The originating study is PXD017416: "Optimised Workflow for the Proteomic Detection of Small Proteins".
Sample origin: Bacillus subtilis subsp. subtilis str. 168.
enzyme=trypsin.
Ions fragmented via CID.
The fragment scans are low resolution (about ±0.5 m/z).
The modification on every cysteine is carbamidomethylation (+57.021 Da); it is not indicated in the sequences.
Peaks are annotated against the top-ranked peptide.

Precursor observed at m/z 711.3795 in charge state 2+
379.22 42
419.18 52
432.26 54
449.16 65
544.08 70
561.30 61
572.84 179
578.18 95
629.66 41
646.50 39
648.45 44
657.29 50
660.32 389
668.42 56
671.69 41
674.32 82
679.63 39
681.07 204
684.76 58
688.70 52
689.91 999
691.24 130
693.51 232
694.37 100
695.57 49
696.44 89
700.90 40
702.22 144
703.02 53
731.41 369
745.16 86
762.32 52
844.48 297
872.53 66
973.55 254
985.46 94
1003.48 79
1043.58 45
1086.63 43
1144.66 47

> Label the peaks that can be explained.
379.22: y3
660.32: y6
731.41: y7
844.48: y8
973.55: y9
1144.66: y10
572.84: y10^2
449.16: b3
578.18: b4
691.24: b5
762.32: b6
1043.58: b9
432.26: b3-NH3
561.30: b4-NH3
674.32: b5-NH3
702.22: parent-H2O^2

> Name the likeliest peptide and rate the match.
YNK[+43.0058]EIAPALMTK
Certainty: high

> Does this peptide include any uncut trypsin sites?
Zero missed sites.

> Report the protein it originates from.
Large ribosomal subunit protein uL5 (rplE, P12877), residues 8 to 19.